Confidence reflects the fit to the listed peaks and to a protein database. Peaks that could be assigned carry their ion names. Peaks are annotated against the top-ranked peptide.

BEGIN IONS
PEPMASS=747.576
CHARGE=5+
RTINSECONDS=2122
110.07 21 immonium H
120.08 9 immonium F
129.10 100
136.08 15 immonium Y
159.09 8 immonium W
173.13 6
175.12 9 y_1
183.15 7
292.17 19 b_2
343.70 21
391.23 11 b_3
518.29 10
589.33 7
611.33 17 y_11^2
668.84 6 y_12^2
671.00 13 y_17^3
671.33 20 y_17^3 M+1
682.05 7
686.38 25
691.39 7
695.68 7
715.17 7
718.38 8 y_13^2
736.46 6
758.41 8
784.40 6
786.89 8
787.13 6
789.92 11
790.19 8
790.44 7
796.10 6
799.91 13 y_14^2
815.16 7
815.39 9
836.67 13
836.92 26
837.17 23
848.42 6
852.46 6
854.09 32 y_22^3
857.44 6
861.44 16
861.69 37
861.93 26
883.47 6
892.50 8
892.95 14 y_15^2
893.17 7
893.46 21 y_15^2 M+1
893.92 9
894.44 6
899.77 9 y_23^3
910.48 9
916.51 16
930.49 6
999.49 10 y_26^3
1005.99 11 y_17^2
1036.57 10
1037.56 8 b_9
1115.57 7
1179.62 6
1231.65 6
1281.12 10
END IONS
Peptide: YKVSLFDALHPLSDHPEWYVDGLHPTEQGARR
Assignment confidence: 90%
Next best: none found
Modifications: none | Monoisotopic mass: 3732.8437 Da | Cleavages seen: 12 of 31 | Source protein: Lipolytic protein G-D-S-L family (Amuc_0455, B2UNI1) | Protein positions: 192-223 | Protein's organism: Akkermansia muciniphila | Measured neutral mass: 3732.844 Da | Residues the ladder does not order: Y1-K2, S4-F6, D7-L9, P11-H15, P16-E17, G22-R31

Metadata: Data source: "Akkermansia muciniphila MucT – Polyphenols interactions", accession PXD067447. organism=Akkermansia muciniphila ATCC BAA-835. The sample was digested using trypsin. Instrument: Orbitrap Exploris 480 (fragmentation by HCD).